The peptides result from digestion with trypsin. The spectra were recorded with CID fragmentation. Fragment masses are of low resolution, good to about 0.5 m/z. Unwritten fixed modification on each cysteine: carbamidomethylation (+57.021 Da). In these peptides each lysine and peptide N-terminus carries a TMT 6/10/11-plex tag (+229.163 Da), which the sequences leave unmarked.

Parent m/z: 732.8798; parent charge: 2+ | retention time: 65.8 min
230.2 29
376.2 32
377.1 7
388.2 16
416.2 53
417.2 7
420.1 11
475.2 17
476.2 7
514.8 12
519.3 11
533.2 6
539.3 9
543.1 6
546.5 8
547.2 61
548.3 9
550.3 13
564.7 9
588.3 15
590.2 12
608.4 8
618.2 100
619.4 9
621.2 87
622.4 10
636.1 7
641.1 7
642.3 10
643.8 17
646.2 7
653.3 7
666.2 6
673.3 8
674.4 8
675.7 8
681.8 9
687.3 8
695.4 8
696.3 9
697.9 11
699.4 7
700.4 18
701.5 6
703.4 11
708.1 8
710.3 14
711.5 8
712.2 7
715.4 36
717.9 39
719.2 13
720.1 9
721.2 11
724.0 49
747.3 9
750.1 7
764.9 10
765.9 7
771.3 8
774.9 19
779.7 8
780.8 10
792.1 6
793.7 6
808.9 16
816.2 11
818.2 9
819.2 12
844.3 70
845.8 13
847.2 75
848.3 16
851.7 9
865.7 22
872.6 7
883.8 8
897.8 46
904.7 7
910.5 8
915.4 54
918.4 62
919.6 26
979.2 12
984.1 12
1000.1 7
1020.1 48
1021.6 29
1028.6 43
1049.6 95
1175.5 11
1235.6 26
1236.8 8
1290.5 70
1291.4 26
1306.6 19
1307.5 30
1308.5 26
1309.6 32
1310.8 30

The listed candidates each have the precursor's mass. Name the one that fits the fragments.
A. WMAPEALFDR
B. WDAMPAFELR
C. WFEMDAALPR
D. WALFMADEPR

A = WMAPEALFDR. The counts of b and y ions that match are 15 for A, 5 for B, 4 for C and 6 for D.

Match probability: 0.99
Annotation:
ion	m/z
a(1)	388.2
b(1)	416.2
b(1) isotope	417.2
y(3)-NH3	420.1
a(2)	519.3
y(4)-NH3	533.2
b(2)	547.2
b(2) isotope	548.3
y(4)	550.3
a(3)	590.2
b(3)	618.2
b(3) isotope	619.4
y(5)	621.2
y(5) isotope	622.4
a(4)	687.3
b(4)	715.4
p-H2O++	724.0
b(5)	844.3
y(7)	847.2
y(7) isotope	848.3
b(6)	915.4
y(8)	918.4
b(7)	1028.6
y(9)	1049.6
b(8)	1175.5
b(9)	1290.5
b(9) isotope	1291.4